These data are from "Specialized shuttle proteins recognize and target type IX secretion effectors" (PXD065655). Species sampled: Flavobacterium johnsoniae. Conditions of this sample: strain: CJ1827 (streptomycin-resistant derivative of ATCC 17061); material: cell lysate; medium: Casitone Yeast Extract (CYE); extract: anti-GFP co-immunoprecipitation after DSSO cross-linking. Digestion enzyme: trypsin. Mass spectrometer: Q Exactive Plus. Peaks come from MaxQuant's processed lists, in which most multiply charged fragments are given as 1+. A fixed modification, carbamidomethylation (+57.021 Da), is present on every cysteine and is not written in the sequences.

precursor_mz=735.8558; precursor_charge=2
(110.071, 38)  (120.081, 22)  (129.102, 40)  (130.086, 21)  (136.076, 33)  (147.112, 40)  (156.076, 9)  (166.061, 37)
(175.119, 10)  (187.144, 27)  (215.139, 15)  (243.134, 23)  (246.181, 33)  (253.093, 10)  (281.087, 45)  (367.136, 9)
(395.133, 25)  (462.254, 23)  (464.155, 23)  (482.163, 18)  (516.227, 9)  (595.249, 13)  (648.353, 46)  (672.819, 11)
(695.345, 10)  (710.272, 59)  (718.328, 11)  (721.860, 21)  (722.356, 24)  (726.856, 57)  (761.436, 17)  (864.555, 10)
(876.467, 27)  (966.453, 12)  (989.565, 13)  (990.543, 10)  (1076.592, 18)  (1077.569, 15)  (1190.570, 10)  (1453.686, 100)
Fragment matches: 147.112 y1, 246.181 y2, 462.254 y4, 648.353 y6, 761.436 y7, 876.467 y8, 989.565 y9, 1076.592 y10, 166.061 b1, 281.087 b2, 395.133 b3, 482.163 b4, 595.249 b5, 710.272 b6, 129.102 y1-H2O, 130.086 y1-NH3, 464.155 b4-H2O, 253.093 a2, 367.136 a3, 726.856 prec-H2O²⁺, 110.071 immonium H
Interpretation: (fo)-HDNSLDISVSEVK (confidence 90%)
Chemical formula: C61H99N17O25
Mass error: -1.9 ppm
Explained intensity: 62%
Source protein: Adhesin domain-containing protein (SAMN05444388_115105, A0A1M5V2C2)
Protein positions: 308-320
Species: Flavobacterium johnsoniae
Neutral mass: 1469.697 Da